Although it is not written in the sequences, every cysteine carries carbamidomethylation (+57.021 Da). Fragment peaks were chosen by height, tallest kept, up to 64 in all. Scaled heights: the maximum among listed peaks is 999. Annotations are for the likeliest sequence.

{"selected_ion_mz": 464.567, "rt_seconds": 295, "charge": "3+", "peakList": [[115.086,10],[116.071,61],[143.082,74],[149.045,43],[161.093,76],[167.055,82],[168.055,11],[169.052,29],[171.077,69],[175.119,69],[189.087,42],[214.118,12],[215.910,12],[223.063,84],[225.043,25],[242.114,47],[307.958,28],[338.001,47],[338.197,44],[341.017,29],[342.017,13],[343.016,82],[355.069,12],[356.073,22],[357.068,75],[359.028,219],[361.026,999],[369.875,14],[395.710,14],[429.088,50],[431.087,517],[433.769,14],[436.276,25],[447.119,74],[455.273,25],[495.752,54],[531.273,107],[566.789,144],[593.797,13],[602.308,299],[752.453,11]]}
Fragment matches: y1 (175.12) | y5^2 (338.20) | y6^2 (395.71) | y8^2 (495.75) | y9^2 (531.27) | y10^2 (566.79) | y11^2 (602.31) | b2 (189.09) | y11-17^2 (593.80) | b2-18 (171.08) | b3-18 (242.11) | a2 (161.09) | int. AAA (214.12)
Assignment: STAAAAEDESKRR
Confidence: 0.99
PTMs: none
Formula: C54H94N20O23
Calculated mass: 1390.6801 Da
Matched intensity: 27%
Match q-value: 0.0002
Taxon: Frankia alni
Observed mass: 1390.679 Da
Residues whose order the peaks leave open: S1-T2, A6-E7, E9-R12

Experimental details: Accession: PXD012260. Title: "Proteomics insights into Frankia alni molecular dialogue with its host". The origin of the sample is Frankia alni ACN14a. The sample: strain: ACN14a. The enzyme used for digestion was trypsin. Measurements were performed with Q Exactive as the instrument.